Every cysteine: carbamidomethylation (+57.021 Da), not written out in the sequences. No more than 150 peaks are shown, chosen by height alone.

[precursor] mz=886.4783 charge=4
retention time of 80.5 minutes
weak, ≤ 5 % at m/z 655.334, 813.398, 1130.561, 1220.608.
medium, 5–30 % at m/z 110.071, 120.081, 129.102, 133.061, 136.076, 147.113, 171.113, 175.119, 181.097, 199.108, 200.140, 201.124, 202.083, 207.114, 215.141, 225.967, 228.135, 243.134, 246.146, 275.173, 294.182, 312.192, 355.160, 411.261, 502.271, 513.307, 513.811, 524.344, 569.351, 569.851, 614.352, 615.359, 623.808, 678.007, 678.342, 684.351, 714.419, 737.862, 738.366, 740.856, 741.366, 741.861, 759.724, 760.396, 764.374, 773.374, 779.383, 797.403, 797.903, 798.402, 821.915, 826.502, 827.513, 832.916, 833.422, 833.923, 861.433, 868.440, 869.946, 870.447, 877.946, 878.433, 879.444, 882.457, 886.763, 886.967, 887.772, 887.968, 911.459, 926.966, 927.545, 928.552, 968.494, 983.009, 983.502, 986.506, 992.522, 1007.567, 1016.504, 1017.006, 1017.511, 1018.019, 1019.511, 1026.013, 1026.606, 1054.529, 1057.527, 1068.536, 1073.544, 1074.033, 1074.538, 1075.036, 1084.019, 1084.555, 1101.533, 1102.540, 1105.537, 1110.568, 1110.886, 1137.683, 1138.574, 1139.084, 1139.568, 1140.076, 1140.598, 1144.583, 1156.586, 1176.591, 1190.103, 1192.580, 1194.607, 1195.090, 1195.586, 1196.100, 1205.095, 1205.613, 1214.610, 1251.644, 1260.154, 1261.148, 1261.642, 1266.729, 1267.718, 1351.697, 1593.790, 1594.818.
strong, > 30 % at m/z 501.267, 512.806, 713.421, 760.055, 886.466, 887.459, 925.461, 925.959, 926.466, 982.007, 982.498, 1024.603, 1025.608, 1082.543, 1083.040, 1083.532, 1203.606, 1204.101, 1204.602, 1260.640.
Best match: SFTIGEHTIDLHEIAGQISNLELPTIVIPEQK
ID confidence: high, 99%
Formula: C159H256N40O51
Calculated mass: 3541.8668 Da
Intensity explained: 69%
Cleavages seen: 20 of 31
Observed mass: 3541.884 Da
Explained peaks:
| m/z | ion |
|---|---|
| 147.11 | y1+ |
| 275.17 | y2+ |
| 501.27 | y4+ |
| 614.35 | y5+ |
| 713.42 | y6+ |
| 826.50 | y7+ |
| 927.55 | y8+ |
| 1024.60 | y9+ |
| 512.81 | y9++ |
| 1137.68 | y10+ |
| 569.35 | y10++ |
| 1266.73 | y11+ |
| 986.51 | b9+ |
| 1101.53 | b10+ |
| 1214.61 | b11+ |
| 740.86 | b13++ |
| 1593.79 | b14+ |
| 797.40 | b14++ |
| 832.92 | b15++ |
| 861.43 | b16++ |
| 925.46 | b17++ |
| 982.01 | b18++ |
| 1082.54 | b20++ |
| 759.72 | b21+++ |
| 1203.61 | b22++ |
| 1260.15 | b23++ |
| 129.10 | y1-H2O+ |
| 1007.57 | y9-NH3+ |
| 968.49 | b9-H2O+ |
| 1016.50 | b19-H2O++ |
| 1073.54 | b20-H2O++ |
| 1074.03 | b20-NH3++ |
| 1130.56 | b21-NH3++ |
| 1194.61 | b22-H2O++ |
| 1195.09 | b22-NH3++ |
| 1251.64 | b23-NH3++ |
| 207.11 | a2+ |
| 171.11 | int. IG |
| 181.10 | int. PT-H2O |
| 199.11 | int. PT |
| 200.14 | int. NL-CO |
| 201.12 | int. IS |
| 202.08 | int. SN |
| 215.14 | int. TI |
| 228.14 | int. NL |
| 243.13 | int. EI |
| 294.18 | int. LPT-H2O |
| 312.19 | int. LPT |
| 355.16 | int. PEQ |
| 411.26 | int. PTIV |
| 524.34 | int. PTIVI |
| 110.07 | imm(H) |
| 120.08 | imm(F) |
| 502.27 | y4+ 13C |
| 513.31 | y9++ 13C |
| 513.81 | y9++ 13C2 |
| 569.85 | y10++ 13C |
| 615.36 | y5+ 13C |
| 714.42 | y6+ 13C |
| 760.06 | b21+++ 13C |
| 760.40 | b21+++ 13C2 |
| 797.90 | b14++ 13C |
| 798.40 | b14++ 13C2 |
| 833.42 | b15++ 13C |
| 833.92 | b15++ 13C2 |
| 925.96 | b17++ 13C |
| 926.47 | b17++ 13C2 |
| 926.97 | b17++ 13C3 |
| 928.55 | y8+ 13C |
| 1017.01 | b19-H2O++ 13C |
| 1017.51 | b19-H2O++ 13C2 |
| 1018.02 | b19-H2O++ 13C3 |
| 1025.61 | y9+ 13C |
| 1026.61 | y9+ 13C2 |
| 1074.54 | b20-NH3++ 13C |
| 1075.04 | b20-NH3++ 13C2 |
| 1083.04 | b20++ 13C |
| 1083.53 | b20++ 13C2 |
| 1102.54 | b10+ 13C |
| 1195.59 | b22-NH3++ 13C |
| 1204.10 | b22++ 13C |
| 1204.60 | b22++ 13C2 |
| 1205.10 | b22++ 13C3 |

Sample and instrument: The origin of the sample is Scophthalmus maximus. Recorded for this sample: material: liver lipid droplets; time: 48 hours post-injection; treatment: PBS injection (control). The digest was prepared with trypsin. Fragment spectra were generated by HCD and measured on Q Exactive HF.